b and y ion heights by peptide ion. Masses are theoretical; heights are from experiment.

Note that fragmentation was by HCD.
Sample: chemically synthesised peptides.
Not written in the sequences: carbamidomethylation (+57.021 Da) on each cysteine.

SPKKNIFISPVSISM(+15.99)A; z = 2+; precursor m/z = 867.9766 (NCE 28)
[185.09,0.074] [b2]; [237.09,0.411] [y2]; [313.19,0.100] [b3]
[324.12,1.000] [y3]; [437.21,0.155] [y4]; [441.28,0.091] [b4]
[508.30,0.028] [b9++]; [524.24,0.334] [y5]; [555.32,0.056] [b5]
[556.83,0.034] [b10++]; [606.36,0.127] [b11++]; [623.31,0.032] [y6]
[649.88,0.261] [b12++]; [668.41,0.360] [b6]; [706.42,0.229] [b13++]
[720.36,0.589] [y7]; [749.94,0.233] [b14++]; [775.93,0.098] [y14++]
[807.39,0.615] [y8]; [815.48,0.199] [b7]; [823.45,0.272] [b15++]
[824.46,0.036] [y15++]; [920.48,0.047] [y9]; [928.56,0.763] [b8]
[1015.59,0.483] [b9]; [1067.54,0.094] [y10]; [1112.65,0.019] [b10]
[1211.71,0.334] [b11]; [1298.75,0.123] [b12]; [1411.83,0.291] [b13]
[1422.77,0.031] [y13]; [1498.86,0.091] [b14]

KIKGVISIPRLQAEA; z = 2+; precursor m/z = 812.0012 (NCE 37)
[242.19,0.185] [b2]; [370.28,0.212] [b3]; [427.30,0.027] [b4]
[526.37,0.090] [b5]; [546.87,0.024] [b10++]; [549.32,0.038] [y10++]
[639.46,0.064] [b6]; [687.38,0.019] [y6]; [691.41,0.198] [y13++]
[784.43,0.548] [y7]; [897.52,0.161] [y8]; [984.55,0.789] [y9]
[1092.73,0.024] [b10]; [1097.63,0.792] [y10]; [1196.70,0.213] [y11]
[1253.72,1.000] [y12]; [1381.82,0.324] [y13]; [1494.90,0.095] [y14]

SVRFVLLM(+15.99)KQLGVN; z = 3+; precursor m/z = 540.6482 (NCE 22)
[133.06,1.000] [y1]; [289.15,0.091] [y3]; [343.21,0.077] [b3]
[403.22,0.104] [y7++]; [408.26,0.083] [b7++]; [459.76,0.108] [y8++]
[589.35,0.206] [b5]; [609.85,0.116] [b10++]; [658.39,0.123] [y6]
[666.40,0.351] [b11++]; [694.91,0.292] [b12++]; [702.43,0.432] [b6]
[744.44,0.945] [b13++]; [805.42,0.194] [y7]; [815.51,0.261] [b7]
[918.51,0.089] [y8]; [962.55,0.150] [b8]

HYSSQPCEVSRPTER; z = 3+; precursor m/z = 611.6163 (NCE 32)
[175.12,0.074] [y1]; [301.13,0.273] [b2]; [302.13,0.027] [b5++]
[388.16,0.014] [b3]; [422.74,0.026] [y7++]; [475.19,0.007] [b4]
[502.26,0.040] [y4]; [603.25,0.038] [b5]; [615.80,0.135] [y10++]
[666.29,0.005] [b11++]; [679.83,0.021] [y11++]; [723.34,0.117] [y12++]
[766.86,1.000] [y13++]; [829.86,0.017] [b14++]; [848.39,0.713] [y14++]
[989.38,0.007] [b8]; [1230.59,0.006] [y10]

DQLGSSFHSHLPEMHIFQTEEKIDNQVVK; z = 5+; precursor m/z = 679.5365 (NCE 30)
[147.11,0.184] [y1]; [173.13,0.014] [y3++]; [244.09,1.000] [b2]
[246.18,0.137] [y2]; [345.25,0.017] [y3]; [357.18,0.064] [b3]
[472.28,0.055] [y8++]; [536.80,0.096] [y9++]; [587.35,0.112] [y5]
[609.99,0.138] [y15+++]; [651.85,0.065] [y11++]; [653.67,0.121] [y16+++]
[702.38,0.242] [y6]; [715.88,0.025] [y12++]; [729.04,0.417] [y18+++]
[766.73,0.055] [y19+++]; [789.41,0.251] [y13++]; [815.46,0.222] [y7]
[817.71,0.028] [b21+++]; [841.43,0.111] [y21+++]; [845.95,0.134] [y14++]
[914.48,0.116] [y15++]; [936.44,0.025] [b24+++]; [943.56,0.083] [y8]
[980.00,0.076] [y16++]; [1013.17,0.086] [y26+++]; [1072.60,0.077] [y9]
[1093.05,0.253] [y18++]; [1093.55,0.210] [y28+++]; [1302.69,0.023] [y11]

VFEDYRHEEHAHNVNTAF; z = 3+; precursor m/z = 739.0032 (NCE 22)
[166.09,1.000] [y1]; [237.12,0.485] [y2]; [247.14,0.162] [b2]
[338.17,0.098] [y3]; [376.19,0.035] [b3]; [452.21,0.057] [y4]
[491.21,0.054] [b4]; [538.74,0.056] [b8++]; [570.27,0.024] [y10++]
[603.26,0.050] [b9++]; [671.79,0.119] [b10++]; [707.31,0.117] [b11++]
[775.84,0.230] [b12++]; [802.38,0.029] [y7]; [810.38,0.022] [b6]
[832.86,0.338] [b13++]; [862.90,0.085] [y14++]; [882.40,0.827] [b14++]
[920.41,0.048] [y15++]; [939.42,0.848] [b15++]; [947.44,0.037] [b7]
[984.93,0.248] [y16++]; [989.94,0.648] [b16++]; [1010.48,0.021] [y9]
[1025.46,0.932] [b17++]; [1058.47,0.114] [y17++]; [1076.48,0.042] [b8]
[1205.52,0.048] [b9]; [1342.58,0.024] [b10]; [1413.62,0.030] [b11]

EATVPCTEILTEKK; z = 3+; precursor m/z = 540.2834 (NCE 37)
[147.11,0.272] [y1]; [201.09,0.124] [b2]; [275.21,0.487] [y2]
[302.13,0.043] [b3]; [404.25,0.129] [y3]; [505.30,0.489] [y4]
[561.30,0.135] [y9++]; [609.82,1.000] [y10++]; [618.38,0.468] [y5]
[731.47,0.361] [y6]; [860.51,0.238] [y7]; [961.56,0.676] [y8]
[1121.59,0.548] [y9]; [1218.64,0.135] [y10]

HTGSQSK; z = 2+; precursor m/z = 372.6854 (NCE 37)
[147.11,0.909] [y1]; [225.12,0.031] [y4++]; [234.14,0.860] [y2]
[239.11,1.000] [b2]; [296.14,0.143] [b3]; [362.20,0.037] [y3]
[383.17,0.229] [b4]; [449.24,0.150] [y4]; [506.26,0.212] [y5]
[511.23,0.049] [b5]; [598.26,0.027] [b6]; [607.30,0.247] [y6]

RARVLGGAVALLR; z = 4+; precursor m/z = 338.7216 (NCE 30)
[144.61,0.002] [y2++]; [175.12,0.336] [y1]; [192.63,0.020] [b3++]
[201.15,0.032] [y3++]; [236.67,0.008] [y4++]; [242.16,0.005] [b4++]
[288.20,0.528] [y2]; [298.70,0.007] [b5++]; [327.21,0.017] [b6++]
[355.72,0.420] [b7++]; [391.24,1.000] [b8++]; [393.26,0.004] [b12+++]
[401.29,0.544] [y3]; [440.78,0.424] [b9++]; [472.32,0.578] [y4]
[476.30,0.162] [b10++]; [483.32,0.004] [b4]; [532.84,0.005] [b11++]
[571.39,0.017] [y5]; [710.44,0.040] [b7]; [781.48,0.065] [b8]
[880.55,0.006] [b9]

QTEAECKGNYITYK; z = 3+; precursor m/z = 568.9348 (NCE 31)
[147.11,0.611] [y1]; [230.11,0.101] [b2]; [310.18,0.559] [y2]
[344.19,0.052] [y5++]; [411.22,0.790] [y3]; [493.77,0.210] [y8++]
[524.31,0.404] [y4]; [559.24,0.084] [b5]; [573.78,1.000] [y9++]
[638.31,0.399] [y10++]; [673.82,0.982] [y11++]; [687.37,0.315] [y5]
[738.35,0.706] [y12++]; [788.87,0.237] [y13++]; [801.41,0.126] [y6]
[858.44,0.958] [y7]; [986.53,0.188] [y8]; [1146.56,0.077] [y9]

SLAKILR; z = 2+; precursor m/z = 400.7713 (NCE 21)
[175.12,0.080] [y1]; [201.12,0.450] [b2]; [265.19,0.050] [y4++]
[272.16,0.097] [b3]; [288.20,0.080] [y2]; [300.71,0.611] [y5++]
[357.26,0.187] [y6++]; [513.34,0.040] [b5]; [529.38,0.344] [y4]
[600.42,1.000] [y5]; [626.42,0.027] [b6]; [713.50,0.007] [y6]

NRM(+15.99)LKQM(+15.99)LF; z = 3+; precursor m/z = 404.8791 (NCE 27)
[166.09,1.000] [y1]; [271.15,0.052] [b2]; [279.17,0.063] [y2]
[330.19,0.044] [b5++]; [394.22,0.875] [b6++]; [418.19,0.057] [b3]
[467.73,0.649] [b7++]; [524.28,0.270] [b8++]; [531.27,0.240] [b4]
[659.37,0.330] [b5]; [787.42,0.029] [b6]